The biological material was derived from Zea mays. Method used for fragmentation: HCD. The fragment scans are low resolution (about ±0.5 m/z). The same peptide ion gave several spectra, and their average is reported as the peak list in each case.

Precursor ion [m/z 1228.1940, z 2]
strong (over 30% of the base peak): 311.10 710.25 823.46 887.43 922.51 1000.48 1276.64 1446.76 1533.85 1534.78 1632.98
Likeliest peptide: NPVVASAALVSGIYLLQTSPEVVK [strong, 90%]
Share of listed intensity explained: 100%
Backbone bonds with an ion: 8 of 23
Order not fixed by the main ion series: N1-V3, V4-A8, G12-I13, Y14-L15, Q17-K24
Assigned peaks: 311.10 (b3), 710.25 (b8), 823.46 (b9), 887.43 (y8), 922.51 (b10), 1000.48 (y9), 1276.64 (y11), 1446.76 (y13), 1533.85 (y14), 1534.78 (y14 iso1), 1632.98 (y15)